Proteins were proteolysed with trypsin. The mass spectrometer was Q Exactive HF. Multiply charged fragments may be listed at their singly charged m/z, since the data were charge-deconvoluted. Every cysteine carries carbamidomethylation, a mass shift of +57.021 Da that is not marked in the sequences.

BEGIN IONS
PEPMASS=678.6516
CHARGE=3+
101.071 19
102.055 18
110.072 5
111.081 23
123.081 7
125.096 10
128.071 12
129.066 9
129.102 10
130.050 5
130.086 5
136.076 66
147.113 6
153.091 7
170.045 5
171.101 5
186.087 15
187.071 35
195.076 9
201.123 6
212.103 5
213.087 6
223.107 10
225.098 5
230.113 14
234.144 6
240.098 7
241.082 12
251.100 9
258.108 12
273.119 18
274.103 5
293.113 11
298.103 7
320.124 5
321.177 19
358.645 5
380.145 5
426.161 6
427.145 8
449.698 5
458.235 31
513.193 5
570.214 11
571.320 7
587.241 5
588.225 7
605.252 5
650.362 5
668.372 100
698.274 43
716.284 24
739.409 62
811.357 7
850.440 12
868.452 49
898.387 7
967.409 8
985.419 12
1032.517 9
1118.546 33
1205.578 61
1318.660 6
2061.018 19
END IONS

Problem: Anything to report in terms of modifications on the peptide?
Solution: No, none.

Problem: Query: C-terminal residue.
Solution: K = lysine.

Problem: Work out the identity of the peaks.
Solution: a1 (101.071); imm E (102.055); imm H (110.072); y1-H2O (129.102); y1-NH3 (130.086); imm Y (136.076); y1 (147.113); internal-GQ (186.087); internal-EG (187.071); internal-IS (201.123); internal-SY-CO (223.107); internal-HS (225.098); a2 (230.113); y2 (234.144); b2-H2O (240.098); b2-NH3 (241.082); internal-SY (251.100); b2 (258.108); internal-SGQ (273.119); internal-GES (274.103); internal-YE (293.113); b3-NH3 (298.103); y3 (321.177); internal-SYE (380.145); b4-H2O (426.161); b4-NH3 (427.145); y4 (458.235); b5-H2O (513.193); b6-H2O (570.214); y5 (571.320); b6 (588.225); y6-H2O (650.362); y6 (668.372); b7-H2O (698.274); b7 (716.284); y7 (739.409); b8-H2O (811.357); y8-H2O (850.440); y8 (868.452); b9-H2O (898.387); b10-H2O (985.419); y10 (1118.546); y11 (1205.578); y12 (1318.660)

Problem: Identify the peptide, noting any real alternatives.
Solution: QEGESGQISSYEAPIHSSK (firm)

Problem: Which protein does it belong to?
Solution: Large ribosomal subunit protein uL24 (rplX, P73309), residues 61 to 79.

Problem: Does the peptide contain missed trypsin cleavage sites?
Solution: No, none.

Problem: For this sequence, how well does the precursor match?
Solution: The error is -0.4 ppm, given a calculated m/z of 678.6519.

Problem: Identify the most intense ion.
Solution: The peak at m/z 668.372 is y6: the last 6 residues (PIHSSK), charge 1+.